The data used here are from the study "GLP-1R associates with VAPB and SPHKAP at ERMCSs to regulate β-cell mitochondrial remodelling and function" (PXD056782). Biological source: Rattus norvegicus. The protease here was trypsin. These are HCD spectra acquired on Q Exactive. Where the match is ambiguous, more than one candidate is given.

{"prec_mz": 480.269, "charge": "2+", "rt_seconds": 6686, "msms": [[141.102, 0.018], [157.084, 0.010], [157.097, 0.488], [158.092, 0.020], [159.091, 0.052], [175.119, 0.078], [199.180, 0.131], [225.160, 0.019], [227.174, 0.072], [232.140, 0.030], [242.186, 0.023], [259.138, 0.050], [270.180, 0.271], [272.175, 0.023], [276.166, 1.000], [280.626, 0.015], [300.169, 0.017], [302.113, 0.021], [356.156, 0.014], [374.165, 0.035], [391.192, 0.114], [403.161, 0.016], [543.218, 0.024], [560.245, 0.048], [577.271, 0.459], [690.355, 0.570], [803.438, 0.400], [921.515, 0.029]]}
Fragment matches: 175.119 y1 +R; 276.166 y2 +T; 391.192 y3 +D; 577.271 y4 +W; 690.355 y5 +L; 270.180 b2 +(ac)-VK; 158.092 y1-NH3; 259.138 y2-NH3; 374.165 y3-NH3; 560.245 y4-NH3; 280.626 y4-NH3(2+); 242.186 a2; 272.175 int. LW-CO; 300.169 int. LW; 302.113 int. WD; 403.161 int. WDT; 159.091 immonium W
Likeliest peptide: (ac)-VKLWDTR
Assignment confidence: 98%
Modifications: acetylation on the N-terminus
Intensity explained: 69%
Cleavages seen: 5 of 6
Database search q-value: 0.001